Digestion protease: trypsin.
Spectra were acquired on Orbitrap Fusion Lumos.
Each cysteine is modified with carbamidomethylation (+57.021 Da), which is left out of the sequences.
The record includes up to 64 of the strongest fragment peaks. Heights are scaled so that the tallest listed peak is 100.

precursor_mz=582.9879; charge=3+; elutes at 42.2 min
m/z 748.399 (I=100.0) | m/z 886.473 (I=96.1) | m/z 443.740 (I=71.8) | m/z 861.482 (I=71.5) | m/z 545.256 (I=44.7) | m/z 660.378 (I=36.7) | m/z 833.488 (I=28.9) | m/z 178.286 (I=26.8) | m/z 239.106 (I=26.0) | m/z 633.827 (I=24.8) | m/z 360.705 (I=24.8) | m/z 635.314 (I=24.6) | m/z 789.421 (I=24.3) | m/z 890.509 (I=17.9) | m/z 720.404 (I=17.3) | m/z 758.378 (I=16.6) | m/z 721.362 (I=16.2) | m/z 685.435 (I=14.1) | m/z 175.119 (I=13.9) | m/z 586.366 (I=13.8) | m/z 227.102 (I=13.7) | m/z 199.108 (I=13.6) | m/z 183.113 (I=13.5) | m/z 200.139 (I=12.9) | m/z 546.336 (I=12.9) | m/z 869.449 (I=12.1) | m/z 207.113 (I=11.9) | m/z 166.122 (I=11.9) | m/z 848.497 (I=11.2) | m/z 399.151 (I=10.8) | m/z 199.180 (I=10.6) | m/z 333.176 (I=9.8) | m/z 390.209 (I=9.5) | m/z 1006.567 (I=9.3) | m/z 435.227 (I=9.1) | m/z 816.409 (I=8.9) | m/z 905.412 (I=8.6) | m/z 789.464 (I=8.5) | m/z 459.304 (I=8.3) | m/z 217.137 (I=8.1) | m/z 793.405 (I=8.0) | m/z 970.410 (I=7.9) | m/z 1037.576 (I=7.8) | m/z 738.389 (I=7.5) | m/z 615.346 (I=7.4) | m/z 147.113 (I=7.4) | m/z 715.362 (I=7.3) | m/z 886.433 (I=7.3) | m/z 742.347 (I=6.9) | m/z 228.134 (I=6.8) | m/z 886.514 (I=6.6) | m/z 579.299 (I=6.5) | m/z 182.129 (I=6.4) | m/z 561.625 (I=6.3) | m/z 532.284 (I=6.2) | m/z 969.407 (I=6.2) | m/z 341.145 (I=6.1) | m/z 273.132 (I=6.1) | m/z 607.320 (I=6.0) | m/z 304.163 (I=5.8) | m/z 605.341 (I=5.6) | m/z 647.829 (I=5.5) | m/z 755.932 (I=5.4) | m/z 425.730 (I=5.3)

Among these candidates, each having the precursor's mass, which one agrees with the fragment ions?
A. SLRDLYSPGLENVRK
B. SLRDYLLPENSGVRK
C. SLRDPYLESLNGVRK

B = SLRDYLLPENSGVRK. Counting the matched b and y ions gives 2 for A, 10 for B and 2 for C.

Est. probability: 0.99
Assigned peaks: {"y1": 147.113, "y4": 459.304, "y5": 546.336, "y6": 660.378, "y7": 789.421, "y8": 886.473, "y8++": 443.740, "b5": 635.314, "b6": 748.399, "b7": 861.482, "y8-NH3": 869.449, "y8-NH3++": 435.227, "b2-H2O": 183.113, "a5": 607.320, "a6": 720.404, "a7": 833.488, "int(PE-CO)": 199.108, "int(PE)": 227.102, "int(PEN)": 341.145}